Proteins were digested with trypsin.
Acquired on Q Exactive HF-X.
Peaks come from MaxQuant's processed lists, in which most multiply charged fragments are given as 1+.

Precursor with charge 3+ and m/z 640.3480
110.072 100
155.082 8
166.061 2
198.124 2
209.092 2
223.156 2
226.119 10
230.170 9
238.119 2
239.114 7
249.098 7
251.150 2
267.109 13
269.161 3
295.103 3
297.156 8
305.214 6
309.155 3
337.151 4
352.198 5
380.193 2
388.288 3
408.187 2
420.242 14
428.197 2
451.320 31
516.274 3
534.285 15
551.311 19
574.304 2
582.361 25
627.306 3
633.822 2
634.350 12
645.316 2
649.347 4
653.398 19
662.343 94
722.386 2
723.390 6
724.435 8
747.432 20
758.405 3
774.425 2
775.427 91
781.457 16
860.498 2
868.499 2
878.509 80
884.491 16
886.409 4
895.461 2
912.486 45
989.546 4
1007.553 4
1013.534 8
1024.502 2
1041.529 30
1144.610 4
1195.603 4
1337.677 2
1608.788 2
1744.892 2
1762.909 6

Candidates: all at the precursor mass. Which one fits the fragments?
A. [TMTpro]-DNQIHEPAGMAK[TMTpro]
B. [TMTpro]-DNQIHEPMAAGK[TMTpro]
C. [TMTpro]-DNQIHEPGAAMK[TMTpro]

[TMTpro]-DNQIHEPGAAMK[TMTpro], labeled C. Counting the matched b and y ions gives 13 for A, 11 for B and 17 for C.

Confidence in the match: 0.99
Peak assignments: 451.32: y1; 582.36: y2; 653.40: y3; 724.44: y4; 781.46: y5; 878.51: y6; 1007.55: y7; 1144.61: y8; 420.24: b1; 534.29: b2; 662.34: b3; 775.43: b4; 912.49: b5; 1041.53: b6; 1195.60: b8; 633.82: b9^2; 1337.68: b10; 989.55: y7-H2O; 516.27: b2-H2O; 645.32: b3-NH3; 758.41: b4-NH3; 895.46: b5-NH3; 1024.50: b6-NH3; 747.43: a4; 884.49: a5; 1013.53: a6; 634.35: parent-H2O^3; 155.08: internal PG; 223.16: internal IH-CO; 226.12: internal PGA; 239.11: internal HE-CO; 249.10: internal HE-H2O; 251.15: internal IH; 267.11: internal HE; 297.16: internal PGAA; 380.19: internal IHE; 428.20: internal PGAAM; 110.07: H immonium; 305.21: intact tag